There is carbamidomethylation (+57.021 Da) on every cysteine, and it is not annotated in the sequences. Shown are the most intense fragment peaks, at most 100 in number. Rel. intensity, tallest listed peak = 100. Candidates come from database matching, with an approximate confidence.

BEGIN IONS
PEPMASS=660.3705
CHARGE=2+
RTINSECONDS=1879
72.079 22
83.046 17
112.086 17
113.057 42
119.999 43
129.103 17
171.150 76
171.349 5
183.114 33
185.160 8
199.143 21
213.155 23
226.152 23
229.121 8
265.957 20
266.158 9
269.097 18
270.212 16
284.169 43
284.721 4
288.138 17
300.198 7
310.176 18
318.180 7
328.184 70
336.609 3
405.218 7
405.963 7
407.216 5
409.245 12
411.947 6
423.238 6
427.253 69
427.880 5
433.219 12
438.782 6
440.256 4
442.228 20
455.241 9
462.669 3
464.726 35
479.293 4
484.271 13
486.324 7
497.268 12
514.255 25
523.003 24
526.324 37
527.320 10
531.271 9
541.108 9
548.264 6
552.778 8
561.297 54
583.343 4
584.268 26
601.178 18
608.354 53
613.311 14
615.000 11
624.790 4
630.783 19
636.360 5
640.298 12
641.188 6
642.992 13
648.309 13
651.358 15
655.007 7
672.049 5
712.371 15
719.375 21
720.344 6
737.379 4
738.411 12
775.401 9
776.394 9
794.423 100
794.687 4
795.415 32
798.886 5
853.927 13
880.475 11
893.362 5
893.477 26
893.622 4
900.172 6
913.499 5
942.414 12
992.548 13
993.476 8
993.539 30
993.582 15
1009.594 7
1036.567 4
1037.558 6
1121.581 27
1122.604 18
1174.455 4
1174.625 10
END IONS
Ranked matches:
1) VVEVVGEPAGVHK	0.99
Mods: none; Cleavages seen: 8 of 12; Source protein: Poly(RC)-binding protein 1 (L484_024555, W9RHP7); Protein positions: 213-225; Measured neutral mass: 1318.726 Da; Order not fixed by the main ion series: P8-A9, G10-V11, H12-K13
Annotation:
794.42 → y8
171.15 → a2
328.18 → b3
427.25 → b4
561.30 → y11(2+)
608.35 → y6
284.17 → y2
526.32 → b5
1121.58 → y11
893.48 → y9
72.08 → V immonium
719.38 → y7-H2O
199.14 → b2
310.18 → b3-H2O
129.10 → y1-H2O
651.36 → precursor-H2O(2+)
992.55 → y10
409.25 → b4-H2O
880.48 → b9
266.16 → y2-H2O
776.39 → y8-H2O
552.78 → y11-NH3(2+)
423.24 → y4-NH3
583.34 → b6
1036.57 → b11
440.26 → y4

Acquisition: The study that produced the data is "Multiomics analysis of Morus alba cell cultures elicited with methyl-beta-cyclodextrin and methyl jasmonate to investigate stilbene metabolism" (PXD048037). This one is from Morus alba. Recorded for this sample: material: suspension culture cells; extract: total protein, phenol extraction, tryptic digest; treatment: control (unelicited); time: 72 h. Protease: trypsin. MS2 spectra: CID, acquired on 6550 iFunnel Q-TOF LC/MS.